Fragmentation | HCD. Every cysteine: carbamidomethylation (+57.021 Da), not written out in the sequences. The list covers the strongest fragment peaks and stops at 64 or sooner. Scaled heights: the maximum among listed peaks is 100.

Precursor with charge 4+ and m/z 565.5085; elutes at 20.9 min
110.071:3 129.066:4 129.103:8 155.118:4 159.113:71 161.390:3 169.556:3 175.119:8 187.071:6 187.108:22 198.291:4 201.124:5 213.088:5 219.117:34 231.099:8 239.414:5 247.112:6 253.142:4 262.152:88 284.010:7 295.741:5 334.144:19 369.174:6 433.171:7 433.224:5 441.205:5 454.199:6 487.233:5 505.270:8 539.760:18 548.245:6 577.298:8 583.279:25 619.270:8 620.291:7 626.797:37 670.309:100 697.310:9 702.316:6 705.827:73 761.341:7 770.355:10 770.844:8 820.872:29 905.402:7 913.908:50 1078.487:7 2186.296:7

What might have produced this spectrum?
SVM[Oxidation]VGETEASSSSQDKDKDSR
Estimated probability: 99%

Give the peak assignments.
670.309 -> y12^2, 262.152 -> y2, 705.827 -> y13^2, 159.113 -> a2, 913.908 -> y17^2, 626.797 -> y11^2, 219.117 -> int. VM[Oxidation]-CO, 820.872 -> y15^2, 583.279 -> y10^2, 187.108 -> b2, 334.144 -> b3, 539.760 -> y9^2, 770.355 -> y14^2, 697.310 -> y13-NH3^2, 505.270 -> y4, 619.270 -> b6, 231.099 -> int. ET, 175.119 -> y1, 905.402 -> y17-NH3^2, 761.341 -> y14-H2O^2, 620.291 -> y5, 187.071 -> int. GE, 702.316 -> b7-H2O, 247.112 -> int. VM[Oxidation], 213.088 -> int. ET-H2O, 487.233 -> y8-H2O^2, 253.142 -> y4^2

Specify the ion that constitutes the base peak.
mz=670.309; ion=y12^2; description=the last 12 residues (SSSSQDKDKDSR), charge 2+